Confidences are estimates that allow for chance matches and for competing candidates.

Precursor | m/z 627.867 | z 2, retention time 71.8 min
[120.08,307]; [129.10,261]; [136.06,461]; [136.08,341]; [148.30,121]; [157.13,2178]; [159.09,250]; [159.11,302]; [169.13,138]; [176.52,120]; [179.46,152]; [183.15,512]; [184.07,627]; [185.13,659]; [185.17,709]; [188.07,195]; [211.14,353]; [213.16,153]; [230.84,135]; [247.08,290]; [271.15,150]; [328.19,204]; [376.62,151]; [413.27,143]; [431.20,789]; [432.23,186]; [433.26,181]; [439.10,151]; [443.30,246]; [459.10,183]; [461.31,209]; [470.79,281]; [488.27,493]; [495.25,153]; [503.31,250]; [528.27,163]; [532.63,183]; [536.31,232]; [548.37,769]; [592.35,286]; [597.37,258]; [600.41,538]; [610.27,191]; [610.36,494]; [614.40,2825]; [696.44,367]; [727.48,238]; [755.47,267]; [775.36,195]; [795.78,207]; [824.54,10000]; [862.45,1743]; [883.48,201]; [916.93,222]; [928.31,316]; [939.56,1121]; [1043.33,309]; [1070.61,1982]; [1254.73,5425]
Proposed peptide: AIMDPLPLRTK - high, 99%
Monoisotopic mass: 1253.7166 Da
Bonds covered: 6 of 10
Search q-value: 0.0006
Protein: Aryl hydrocarbon receptor (AHR, P35869)
Position in protein: 422-432
Neutral mass: 1253.719 Da
Order not fixed by the main ion series: P7-K11
Ions assigned: 614.40 y5+ | 727.48 y6+ | 824.54 y7+ | 939.56 y8+ | 1070.61 y9+ | 592.35 y10++ | 185.13 b2+ | 431.20 b4+ | 129.10 y1-H2O+ | 597.37 y5-NH3+ | 157.13 a2+ | 1254.73 p+ | 183.15 int. PL-CO | 211.14 int. PL | 247.08 int. MD

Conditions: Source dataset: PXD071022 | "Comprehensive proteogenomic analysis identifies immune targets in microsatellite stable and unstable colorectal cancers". Sample source (organism): Homo sapiens. A protease was not used on the sample before the peptides were measured. Source instrument: Orbitrap Ascend.